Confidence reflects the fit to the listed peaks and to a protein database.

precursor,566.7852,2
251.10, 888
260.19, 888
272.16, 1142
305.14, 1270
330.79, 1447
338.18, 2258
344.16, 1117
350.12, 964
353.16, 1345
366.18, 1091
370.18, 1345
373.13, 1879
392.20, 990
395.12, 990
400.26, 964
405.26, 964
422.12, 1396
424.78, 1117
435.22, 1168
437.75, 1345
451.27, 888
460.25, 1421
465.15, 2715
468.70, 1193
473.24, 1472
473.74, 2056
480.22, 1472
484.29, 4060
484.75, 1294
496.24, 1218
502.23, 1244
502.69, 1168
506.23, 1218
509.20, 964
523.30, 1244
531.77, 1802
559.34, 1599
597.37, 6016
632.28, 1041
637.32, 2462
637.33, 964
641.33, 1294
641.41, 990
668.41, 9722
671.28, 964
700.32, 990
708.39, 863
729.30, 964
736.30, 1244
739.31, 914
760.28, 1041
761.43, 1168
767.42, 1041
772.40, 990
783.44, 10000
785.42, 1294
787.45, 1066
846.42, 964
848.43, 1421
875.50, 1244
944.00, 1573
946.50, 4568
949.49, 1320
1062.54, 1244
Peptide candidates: {"ADYDALSHIK": "secure"}
Modifications: none
Monoisotopic mass: 1131.5560 Da
Precursor mass error: -0.2 ppm
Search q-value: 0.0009
Residues whose order the peaks leave open: A1-D2, I9-K10
Annotation: 260.19 y2, 272.16 internal ALS, 338.18 internal LSH, 465.15 b4, 473.74 y8^2+, 484.29 y4, 597.37 y5, 668.41 y6, 736.30 b7, 783.44 y7, 946.50 y8

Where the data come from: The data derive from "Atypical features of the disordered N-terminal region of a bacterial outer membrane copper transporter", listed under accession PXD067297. The specimen is from Caulobacter vibrioides NA1000. Experimental condition: strain: NA1000; medium: PYE. Protease: trypsin. MS used: timsTOF Pro.